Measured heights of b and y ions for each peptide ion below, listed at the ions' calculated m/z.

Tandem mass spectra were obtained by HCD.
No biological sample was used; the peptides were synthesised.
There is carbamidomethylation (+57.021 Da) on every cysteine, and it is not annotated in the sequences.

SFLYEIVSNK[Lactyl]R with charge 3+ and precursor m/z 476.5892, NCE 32
175.119 8 y1+
235.108 19 b2+
245.143 1 y3++
288.659 5 y4++
338.193 3 y5++
348.192 18 b3+
375.235 5 y2+
394.735 1 y6++
489.278 17 y3+
511.255 5 b4+
576.310 100 y4+
640.298 12 b5+
675.378 35 y5+
753.382 4 b6+
788.462 6 y6+
852.450 1 b7+
917.505 5 y7+
1053.525 1 b9+
1080.568 1 y8+

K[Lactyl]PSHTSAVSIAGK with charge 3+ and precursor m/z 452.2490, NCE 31
138.089 1 y3++
147.113 45 y1+
193.108 1 b3++
194.631 4 y4++
204.134 70 y2+
261.637 19 b4++
275.171 100 y3+
287.682 3 y6++
312.161 43 b5++
355.677 21 b6++
366.716 5 y8++
385.208 8 b3+
388.255 22 y4+
391.196 42 b7++
417.240 1 y9++
440.730 7 b8++
475.287 93 y5+
484.246 7 b9++
485.769 29 y10++
522.267 34 b4+
529.285 12 y11++
574.356 38 y6+
577.812 58 y12++
623.315 6 b5+
645.393 59 y7+
710.347 11 b6+
732.425 53 y8+
781.384 26 b7+
833.473 26 y9+
880.452 12 b8+
967.484 8 b9+
970.532 8 y10+
1057.564 1 y11+

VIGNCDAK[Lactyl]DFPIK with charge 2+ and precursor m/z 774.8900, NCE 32
147.113 50 y1+
213.160 97 b2+
260.197 15 y2+
270.181 27 b3+
357.250 100 y3+
384.224 9 b4+
410.234 3 y6++
504.318 80 y4+
544.255 3 b5+
619.345 27 y5+
668.814 11 y11++
725.356 5 y12++
730.319 5 b7+
819.461 39 y6+
890.498 44 y7+
1005.525 48 y8+
1192.530 1 b10+
1279.599 1 y10+
1336.620 16 y11+

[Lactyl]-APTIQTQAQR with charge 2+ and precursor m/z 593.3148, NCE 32
144.066 5 b1+
175.119 39 y1+
241.118 14 b2+
303.178 10 y2+
342.166 22 b3+
366.193 2 y6++
374.215 14 y3+
422.735 4 y7++
455.250 3 b4+
502.273 18 y4+
521.786 60 y9++
583.309 1 b5+
603.321 65 y5+
731.379 100 y6+
844.464 46 y7+
945.511 30 y8+
1011.511 1 b9+
1042.564 6 y9+

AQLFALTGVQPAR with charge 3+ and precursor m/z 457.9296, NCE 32
172.108 16 y3++
175.119 38 y1+
200.103 46 b2+
236.137 3 y4++
246.156 13 y2+
313.187 22 b3+
343.209 100 y3+
364.706 13 y7++
460.255 9 b4+
471.267 72 y4+
531.293 17 b5+
570.336 14 y5+
627.357 50 y6+
644.377 9 b6+
728.405 27 y7+
745.424 3 b7+
802.446 4 b8+
841.489 6 y8+
901.514 1 b9+
912.526 9 y9+
1029.573 1 b10+

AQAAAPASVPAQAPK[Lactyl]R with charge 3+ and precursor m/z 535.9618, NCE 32
175.119 21 y1+
200.103 20 b2+
236.648 4 y3++
271.140 15 b3+
342.177 8 b4+
375.235 8 y2+
413.214 16 b5+
420.240 46 y7++
469.775 4 y8++
472.288 24 y3+
510.267 11 b6+
513.291 4 y9++
543.325 24 y4+
581.304 2 b7+
597.336 1 y11++
668.336 10 b8+
668.373 3 y13++
671.383 27 y5+
742.421 13 y6+
767.405 1 b9+
839.473 100 y7+
864.457 3 b10+
935.495 3 b11+
1063.553 3 b12+

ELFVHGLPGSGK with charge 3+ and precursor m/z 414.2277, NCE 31
146.087 1 y3++
147.113 12 y1+
204.134 17 y2+
223.124 69 y5++
243.134 5 b2+
279.666 1 y6++
291.166 16 y3+
308.177 5 y7++
348.188 35 y4+
376.706 73 y8++
390.202 1 b3+
426.240 17 y9++
445.241 100 y5+
447.248 2 b8++
499.775 28 y10++
519.274 1 b10++
556.317 3 y11++
558.325 4 y6+
615.346 25 y7+
626.330 1 b5+
683.351 1 b6+
752.405 12 y8+
796.435 1 b7+
851.473 1 y9+
950.509 1 b9+

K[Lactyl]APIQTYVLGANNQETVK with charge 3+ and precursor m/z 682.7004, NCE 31
147.113 44 y1+
246.181 4 y2+
272.160 29 b2+
305.682 9 b5++
347.229 25 y3+
356.205 27 b6++
369.213 15 b3+
416.712 3 y7++
437.737 12 b7++
452.230 4 y8++
476.271 10 y4+
482.297 8 b4+
487.271 10 b8++
537.283 16 y10++
543.813 4 b9++
604.330 13 y5+
610.356 15 b5+
711.404 42 b6+
718.373 9 y6+
782.902 1 y14++
785.915 1 b14++
832.416 31 y7+
839.444 1 y15++
850.436 1 b15++
874.467 32 b7+
903.453 30 y8+
960.474 100 y9+
973.535 22 b8+
1073.559 51 y10+
1086.619 1 b9+
1143.641 1 b10+
1172.627 16 y11+
1335.690 1 y12+

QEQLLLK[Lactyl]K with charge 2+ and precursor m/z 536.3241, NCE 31
147.113 67 y1+
258.108 26 b2+
287.202 3 y4++
343.744 1 y5++
347.229 100 y2+
386.167 13 b3+
407.773 1 y6++
460.313 95 y3+
499.251 7 b4+
573.397 88 y4+
612.335 2 b5+
686.481 40 y5+
814.540 21 y6+
925.535 3 b7+
943.582 11 y7+